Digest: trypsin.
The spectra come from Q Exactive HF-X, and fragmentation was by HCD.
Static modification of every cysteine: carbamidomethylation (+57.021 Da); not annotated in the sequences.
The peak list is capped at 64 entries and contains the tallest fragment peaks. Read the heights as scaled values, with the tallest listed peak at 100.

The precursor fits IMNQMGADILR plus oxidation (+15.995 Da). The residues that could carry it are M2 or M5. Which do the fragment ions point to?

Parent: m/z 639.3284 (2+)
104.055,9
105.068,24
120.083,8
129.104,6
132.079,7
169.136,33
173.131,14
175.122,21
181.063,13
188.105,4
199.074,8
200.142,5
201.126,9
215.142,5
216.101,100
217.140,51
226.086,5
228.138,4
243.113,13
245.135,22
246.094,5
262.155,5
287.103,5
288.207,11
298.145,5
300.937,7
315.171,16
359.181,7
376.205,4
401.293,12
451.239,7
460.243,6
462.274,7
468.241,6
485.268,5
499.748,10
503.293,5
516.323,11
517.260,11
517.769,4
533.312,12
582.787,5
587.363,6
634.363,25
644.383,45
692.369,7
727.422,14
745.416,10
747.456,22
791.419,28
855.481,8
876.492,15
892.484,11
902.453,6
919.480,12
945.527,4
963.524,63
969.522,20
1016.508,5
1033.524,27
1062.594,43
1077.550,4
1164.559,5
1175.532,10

Ion(s) b2+ at 245.135, y7+ at 791.419 and y9+ at 1033.524: match for M5, no match for M2. M5 carries the modification: IMNQM[Oxidation]GADILR.

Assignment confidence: 99%
Fragment ions: 104.055 (immonium M), 175.122 (y1+), 217.140 (a2+), 245.135 (b2+), 288.207 (y2+), 359.181 (b3+), 401.293 (y3+), 451.239 (y8-H2O++), 460.243 (y8++), 485.268 (y9-CH4SO++), 516.323 (y4+), 517.260 (y9++), 582.787 (y10++), 587.363 (y5+), 644.383 (y6+), 727.422 (y7-CH4SO+), 791.419 (y7+), 855.481 (y8-CH4SO+), 902.453 (y8-NH3+), 919.480 (y8+), 969.522 (y9-CH4SO+), 1033.524 (y9+), 1164.559 (y10+)
Probably co-isolated: SQVSELTATVSR, charge 2, m/z 639.35; its peaks: 216.101 (b2+), 262.155 (y2+), 315.171 (b3+), 462.274 (y4+), 533.312 (y5+), 634.363 (y6+), 876.492 (y8+), 963.524 (y9+), 1062.594 (y10+)